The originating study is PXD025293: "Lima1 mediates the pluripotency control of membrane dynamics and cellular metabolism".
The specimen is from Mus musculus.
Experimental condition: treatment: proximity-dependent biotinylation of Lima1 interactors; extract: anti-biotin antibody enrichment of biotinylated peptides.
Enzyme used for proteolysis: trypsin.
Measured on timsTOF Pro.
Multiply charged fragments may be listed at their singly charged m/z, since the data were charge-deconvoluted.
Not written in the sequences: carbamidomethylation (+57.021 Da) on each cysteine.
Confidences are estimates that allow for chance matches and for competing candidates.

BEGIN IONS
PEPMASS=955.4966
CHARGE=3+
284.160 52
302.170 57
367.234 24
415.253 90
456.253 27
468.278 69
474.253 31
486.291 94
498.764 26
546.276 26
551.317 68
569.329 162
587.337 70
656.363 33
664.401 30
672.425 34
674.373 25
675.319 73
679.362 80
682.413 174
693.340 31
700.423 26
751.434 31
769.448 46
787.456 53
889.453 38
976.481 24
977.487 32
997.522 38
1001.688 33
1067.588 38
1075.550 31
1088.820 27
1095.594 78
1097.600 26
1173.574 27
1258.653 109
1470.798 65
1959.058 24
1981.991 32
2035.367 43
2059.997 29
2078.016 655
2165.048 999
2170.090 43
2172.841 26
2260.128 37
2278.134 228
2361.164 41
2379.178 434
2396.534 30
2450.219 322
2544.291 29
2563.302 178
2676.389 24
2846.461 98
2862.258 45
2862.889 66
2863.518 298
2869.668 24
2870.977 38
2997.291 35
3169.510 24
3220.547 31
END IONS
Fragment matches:
b3-H2O	284.16
b3	302.17
b4	415.25
b5-H2O	468.28
b5	486.29
y4	546.28
b6-H2O	569.33
b6	587.34
a7	672.43
y5	675.32
b7-H2O	682.41
b7	700.42
b8-H2O	769.45
b8	787.46
y7	889.45
y8	976.48
y18-H2O	2060.00
y18	2078.02
y19	2165.05
y20-H2O	2260.13
y20	2278.13
y21-H2O	2361.16
y21	2379.18
y22	2450.22
y23	2563.30
y24	2676.39
Leading candidate: TSIIATISPASFNLEETLSTLEYAHR [90%]
PTMs: none; Precursor mass error: +2.7 ppm; Intensity explained: 69%; From protein: Kinesin-like protein KIF11 (Kif11, Q6P9P6); Residues: 329-354